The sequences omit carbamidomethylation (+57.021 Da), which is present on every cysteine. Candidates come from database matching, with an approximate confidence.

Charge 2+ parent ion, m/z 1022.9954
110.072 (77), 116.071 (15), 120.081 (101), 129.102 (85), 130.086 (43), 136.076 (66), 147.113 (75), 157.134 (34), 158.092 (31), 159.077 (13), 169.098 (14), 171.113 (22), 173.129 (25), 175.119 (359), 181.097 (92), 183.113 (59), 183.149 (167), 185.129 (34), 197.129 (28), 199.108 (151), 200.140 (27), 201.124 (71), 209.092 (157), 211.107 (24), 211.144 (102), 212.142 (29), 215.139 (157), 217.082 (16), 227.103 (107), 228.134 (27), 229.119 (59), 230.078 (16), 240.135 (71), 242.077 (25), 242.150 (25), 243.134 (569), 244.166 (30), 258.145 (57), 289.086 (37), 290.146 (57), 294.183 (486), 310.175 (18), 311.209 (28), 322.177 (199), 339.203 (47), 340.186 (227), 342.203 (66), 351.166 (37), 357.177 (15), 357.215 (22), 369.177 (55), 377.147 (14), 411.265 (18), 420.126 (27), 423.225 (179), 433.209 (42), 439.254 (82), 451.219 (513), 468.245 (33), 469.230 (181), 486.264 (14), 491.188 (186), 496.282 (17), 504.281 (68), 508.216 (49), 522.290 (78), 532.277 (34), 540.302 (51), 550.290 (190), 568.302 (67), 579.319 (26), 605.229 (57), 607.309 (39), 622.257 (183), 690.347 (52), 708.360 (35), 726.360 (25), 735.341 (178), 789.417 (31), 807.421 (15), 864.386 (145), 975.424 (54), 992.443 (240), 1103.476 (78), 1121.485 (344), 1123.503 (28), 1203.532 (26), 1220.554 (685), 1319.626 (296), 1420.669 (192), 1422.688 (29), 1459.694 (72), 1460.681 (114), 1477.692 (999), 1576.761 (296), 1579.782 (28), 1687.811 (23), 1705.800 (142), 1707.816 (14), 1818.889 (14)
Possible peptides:
* EPIEVGTVVEQEINW[+31.9898]DR (good)
Molecular formula: C88H137N23O33; Mass error: +0.7 ppm; Explained intensity: 77%; Bond coverage: 15 of 16; Order not shown by the fragments: E1-P2
Fragment assignments: 175.119 [y1] | 290.146 [y2] | 508.216 [y3] | 622.257 [y4] | 735.341 [y5] | 864.386 [y6] | 992.443 [y7] | 1121.485 [y8] | 1220.554 [y9] | 1319.626 [y10] | 1420.669 [y11] | 1477.692 [y12] | 1576.761 [y13] | 1705.800 [y14] | 1818.889 [y15] | 227.103 [b2] | 340.186 [b3] | 469.230 [b4] | 568.302 [b5] | 726.360 [b7] | 158.092 [y1-NH3] | 491.188 [y3-NH3] | 605.229 [y4-NH3] | 975.424 [y7-NH3] | 1103.476 [y8-H2O] | 1203.532 [y9-NH3] | 1459.694 [y12-H2O] | 209.092 [b2-H2O] | 322.177 [b3-H2O] | 451.219 [b4-H2O] | 550.290 [b5-H2O] | 607.309 [b6-H2O] | 708.360 [b7-H2O] | 807.421 [b8-H2O] | 199.108 [a2] | 540.302 [a5] | 159.077 [int. GT] | 173.129 [int. TV-CO] | 183.113 [int. TV-H2O] | 183.149 [int. PI-CO] | 200.140 [int. IN-CO] | 201.124 [int. TV] | 211.107 [int. EV-H2O] | 211.144 [int. PI] | 215.139 [int. IE-CO] | 228.134 [int. IN] | 229.119 [int. EV] | 240.135 [int. VGT-H2O] | 243.134 [int. IE] | 258.145 [int. VGT] | 342.203 [int. IEV] | 357.177 [int. VEQ] | 357.215 [int. VGTV] | 439.254 [int. PIEV]

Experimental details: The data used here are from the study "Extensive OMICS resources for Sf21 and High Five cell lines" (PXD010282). Organisms in this study: Spodoptera frugiperda and Trichoplusia ni. Experimental condition: strain: Sf21; material: cells; extract: tryptic peptides, high pH reversed-phase prefractionated; method: MaxQuant Andromeda peak list, HCD FTMS. Cleavage enzyme: trypsin. Note that fragments of known charge are reported as if singly charged.